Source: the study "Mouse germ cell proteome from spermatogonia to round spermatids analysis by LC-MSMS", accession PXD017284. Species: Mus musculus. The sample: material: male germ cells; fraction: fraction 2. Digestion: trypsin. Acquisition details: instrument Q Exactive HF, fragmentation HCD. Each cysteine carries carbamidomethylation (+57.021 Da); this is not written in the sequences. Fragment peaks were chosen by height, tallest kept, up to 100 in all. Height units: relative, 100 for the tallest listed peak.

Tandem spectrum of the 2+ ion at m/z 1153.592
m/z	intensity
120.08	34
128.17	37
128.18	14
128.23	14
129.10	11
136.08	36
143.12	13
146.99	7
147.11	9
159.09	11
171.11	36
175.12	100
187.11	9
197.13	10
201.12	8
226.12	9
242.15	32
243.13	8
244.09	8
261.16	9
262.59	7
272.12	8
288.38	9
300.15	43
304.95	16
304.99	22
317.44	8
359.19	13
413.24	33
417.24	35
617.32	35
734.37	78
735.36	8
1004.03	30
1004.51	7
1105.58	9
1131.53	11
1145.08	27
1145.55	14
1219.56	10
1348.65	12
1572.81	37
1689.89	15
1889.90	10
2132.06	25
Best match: AVEILADIIQNSTLGEAEIER plus a sodium ion in place of a proton (+21.982 Da), site not determined, 40%
Neutral mass: 2305.169 Da
Annotation:
mz,ion
143.12,a2
171.11,b2
175.12,y1
242.15,internal-IQ
243.13,internal-EI
300.15,b3
359.19,internal-STLG
413.24,b4
417.24,y3
617.32,y5
734.37,b7
1004.03,y18^2
1145.08,precursor-17^2
1572.81,y14
1689.89,b16
2132.06,b20